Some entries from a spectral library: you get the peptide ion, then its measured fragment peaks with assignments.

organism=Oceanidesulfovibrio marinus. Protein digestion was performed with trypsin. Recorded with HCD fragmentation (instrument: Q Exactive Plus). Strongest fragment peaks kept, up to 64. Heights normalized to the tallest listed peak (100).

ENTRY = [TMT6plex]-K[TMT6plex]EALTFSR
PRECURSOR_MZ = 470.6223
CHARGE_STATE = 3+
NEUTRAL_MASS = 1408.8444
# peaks
102.055 <27> = imm. E
112.087 <10> = imm. R-17
116.071 <5>
117.652 <5>
120.081 <25> = imm. F
136.076 <100>
158.092 <18> = y1-17
173.149 <5>
175.119 <52> = y1
176.159 <5>
226.082 <11>
230.170 <39> = cleaved tag
237.168 <64>
244.093 <5>
245.124 <8> = y2-17
248.180 <6>
277.162 <45>
280.219 <8>
293.113 <7>
294.217 <5> = b1^2
322.187 <30>
323.190 <31>
331.216 <5>
344.741 <10>
358.738 <18> = b2^2
367.228 <9>
376.275 <54>
394.256 <11> = b3^2
418.250 <22>
432.226 <10>
436.802 <5>
450.798 <16> = b4^2
455.947 <10>
460.617 <5>
464.618 <15> = precursor-18^3
466.297 <10>
473.328 <95>
490.267 <12>
492.317 <7> = b5-18^2
494.286 <6>
501.323 <28> = b5^2
503.338 <14>
513.322 <5>
531.333 <71>
539.338 <5>
560.858 <6>
574.857 <12> = b6^2
579.379 <5>
587.372 <9>
590.849 <8>
598.338 <7>
616.348 <10>
617.353 <20>
618.357 <31>
618.874 <8>
623.350 <5> = y5
626.366 <44>
626.866 <49>
651.367 <5>
666.400 <7>
694.395 <47>
795.443 <7>
823.437 <28> = y7
840.466 <6>
$$$$
ID confidence: firm

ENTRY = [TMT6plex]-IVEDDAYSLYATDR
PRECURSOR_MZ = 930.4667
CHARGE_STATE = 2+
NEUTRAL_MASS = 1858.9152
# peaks
103.382 <16>
103.387 <13>
103.438 <13>
103.442 <10>
110.072 <6>
112.087 <5> = imm. R-17
136.076 <18> = imm. Y
158.092 <6> = y1-17
173.149 <5>
175.119 <100> = y1
176.159 <6>
230.170 <72> = cleaved tag
232.608 <6>
232.623 <5>
232.733 <4>
232.748 <4>
248.180 <11>
273.118 <4> = y2-17
274.187 <20>
315.259 <35> = a1
343.253 <61> = b1
345.195 <4>
372.245 <6>
374.167 <7> = y3-17
376.274 <10>
442.322 <25> = b2
462.230 <5> = y4
485.327 <9>
552.774 <8>
571.364 <18> = b3
586.810 <4>
598.412 <6>
609.318 <5>
622.328 <4>
625.293 <5> = y5
686.392 <31> = b4
783.297 <5>
801.418 <36> = b5
817.438 <4>
825.409 <7> = y7
855.516 <15>
872.454 <12> = b6
898.448 <8>
902.372 <15>
908.455 <8>
921.459 <22> = precursor-18^2
988.473 <5> = y8
1019.535 <7>
1035.519 <10> = b7
1059.510 <33> = y9
1104.546 <7> = b8-18
1122.551 <9> = b8
1174.535 <23> = y10
1217.622 <6> = b9-18
1235.638 <7> = b9
1289.566 <12> = y11
1398.703 <7> = b10
1418.607 <12> = y12
1469.729 <4> = b11
1517.672 <25> = y13
1630.760 <6>
1685.804 <15> = b13
1701.798 <15>
1702.797 <21>
$$$$
ID confidence: firm